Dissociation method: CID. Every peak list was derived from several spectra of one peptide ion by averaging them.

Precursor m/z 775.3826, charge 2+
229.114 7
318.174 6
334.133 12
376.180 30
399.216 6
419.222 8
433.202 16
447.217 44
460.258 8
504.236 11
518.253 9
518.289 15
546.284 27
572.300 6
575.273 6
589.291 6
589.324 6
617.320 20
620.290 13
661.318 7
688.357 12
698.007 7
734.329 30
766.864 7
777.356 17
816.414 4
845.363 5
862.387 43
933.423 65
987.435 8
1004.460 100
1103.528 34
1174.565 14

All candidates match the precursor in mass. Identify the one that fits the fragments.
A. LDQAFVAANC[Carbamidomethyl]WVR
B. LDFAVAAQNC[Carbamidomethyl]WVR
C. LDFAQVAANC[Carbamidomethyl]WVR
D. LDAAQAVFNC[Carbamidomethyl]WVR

Choose B, LDFAVAAQNC[Carbamidomethyl]WVR. The b and y ion matches total 7 for A, 16 for B, 11 for C and 6 for D.

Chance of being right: 99%
Fragment annotation: y3 (460.258), y4 (620.290), y5 (734.329), y6 (862.387), y7 (933.423), y8 (1004.460), y9 (1103.528), y10 (1174.565), y11²⁺ (661.318), b2 (229.114), b3 (376.180), b4 (447.217), b5 (546.284), b6 (617.320), b7 (688.357), b8 (816.414), y6-NH3 (845.363), y8-NH3 (987.435), a4 (419.222), a5 (518.289), a6 (589.324), prec-NH3²⁺ (766.864), FAV internal (318.174), DFA internal (334.133), DFAV internal (433.202)